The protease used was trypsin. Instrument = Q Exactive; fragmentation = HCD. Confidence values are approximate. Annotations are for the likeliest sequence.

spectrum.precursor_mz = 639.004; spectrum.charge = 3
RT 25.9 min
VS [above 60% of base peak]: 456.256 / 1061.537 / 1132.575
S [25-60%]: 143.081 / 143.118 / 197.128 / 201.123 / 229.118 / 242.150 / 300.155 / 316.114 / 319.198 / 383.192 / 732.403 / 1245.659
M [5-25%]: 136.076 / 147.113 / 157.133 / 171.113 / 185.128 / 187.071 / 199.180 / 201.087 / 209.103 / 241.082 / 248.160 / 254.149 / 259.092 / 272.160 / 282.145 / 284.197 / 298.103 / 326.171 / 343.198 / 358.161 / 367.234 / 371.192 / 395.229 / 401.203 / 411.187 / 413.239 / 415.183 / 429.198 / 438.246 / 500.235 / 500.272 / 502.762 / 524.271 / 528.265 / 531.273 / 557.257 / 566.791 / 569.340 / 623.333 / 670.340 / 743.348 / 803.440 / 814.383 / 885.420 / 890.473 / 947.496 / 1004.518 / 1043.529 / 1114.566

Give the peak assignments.
imm. Y = 136.076; b2 = 143.081; internal AV-28 = 143.118; y1 = 147.113; internal IA-28 = 157.133; internal AV = 171.113; internal IA = 185.128; internal EG = 187.071; internal VE-28 = 201.123; internal HA = 209.103; internal VE = 229.118; internal EE-18 = 241.082; b3 = 242.150; y2 = 248.160; internal EE = 259.092; internal AVE-18 = 282.145; internal GII = 284.197; internal EEG-18 = 298.103; internal AVE = 300.155; internal EEG = 316.114; y3 = 319.198; a4 = 343.198; internal VEE = 358.161; b4 = 371.192; internal EGII = 413.239; internal VEEG = 415.183; internal AVEE = 429.198; y4-18 = 438.246; y4 = 456.256; b5 = 500.235; y10^2 = 502.762; y11^2 = 531.273; b6 = 557.257; y12^2 = 566.791; y5 = 569.340; y13^2 = 623.333; b7 = 670.340; y6 = 732.403; y7 = 803.440; y8 = 890.473; y9 = 947.496; y10 = 1004.518; y11-18 = 1043.529; y11 = 1061.537; y12-18 = 1114.566; y12 = 1132.575; y13 = 1245.659

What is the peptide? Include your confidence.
{"AAVEEGIIAGGGSAYIHATK": "almost certain"}

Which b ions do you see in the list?
b2, b3, b4, b5, b6 and b7.